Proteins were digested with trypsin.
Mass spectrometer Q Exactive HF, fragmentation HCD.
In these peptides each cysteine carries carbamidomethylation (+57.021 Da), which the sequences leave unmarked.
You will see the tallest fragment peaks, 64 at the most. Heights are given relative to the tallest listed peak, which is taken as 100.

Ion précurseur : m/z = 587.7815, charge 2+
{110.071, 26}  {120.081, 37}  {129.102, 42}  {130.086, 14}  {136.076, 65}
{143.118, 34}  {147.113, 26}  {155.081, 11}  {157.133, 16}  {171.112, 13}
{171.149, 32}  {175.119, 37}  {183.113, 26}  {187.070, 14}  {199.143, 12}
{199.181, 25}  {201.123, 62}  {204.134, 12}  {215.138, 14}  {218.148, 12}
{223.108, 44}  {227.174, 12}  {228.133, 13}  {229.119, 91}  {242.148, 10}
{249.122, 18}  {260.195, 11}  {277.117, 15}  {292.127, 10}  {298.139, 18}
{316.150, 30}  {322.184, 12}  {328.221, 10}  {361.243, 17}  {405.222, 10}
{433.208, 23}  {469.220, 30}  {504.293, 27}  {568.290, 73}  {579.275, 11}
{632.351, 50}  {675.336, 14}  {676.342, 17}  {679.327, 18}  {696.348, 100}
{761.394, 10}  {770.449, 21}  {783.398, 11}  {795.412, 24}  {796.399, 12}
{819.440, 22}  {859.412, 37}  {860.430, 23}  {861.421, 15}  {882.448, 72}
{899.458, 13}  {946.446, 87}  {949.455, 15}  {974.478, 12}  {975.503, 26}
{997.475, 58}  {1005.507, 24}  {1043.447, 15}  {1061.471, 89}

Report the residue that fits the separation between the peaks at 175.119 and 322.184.
The separation is 147.065, consistent with phenylalanine (F) at residue mass 147.068.

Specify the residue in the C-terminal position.
R = arginine.

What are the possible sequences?
IDSYQVM[+15.9949]FR, probability 0.99

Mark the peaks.
y1 175.119; y2 322.184; y3 469.220; y4 568.290; y5 696.348; y6 859.412; y7 946.446; y8 1061.471; b2 229.119; b3 316.150; y3-64 405.222; y4-64 504.293; y5-64 632.351; y5-17 679.327; y6-64 795.412; y7-64 882.448; y8-64 997.475; b3-18 298.139; a2 201.123; internal QV 228.133; internal YQ 292.127; imm F 120.081; imm Y 136.076

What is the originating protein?
phosphatidate phosphatase (F2P81_023966, A0A6A4RLH5), residues 1446 to 1454 (shared; other genes: 2).

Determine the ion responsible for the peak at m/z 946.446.
m/z: 946.446 | Ion: y7 | Description: the last 7 residues (SYQVMFR), charge 1+

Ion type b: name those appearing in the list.
b2 and b3.

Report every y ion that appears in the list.
y1, y2, y3, y4, y5, y6, y7 and y8.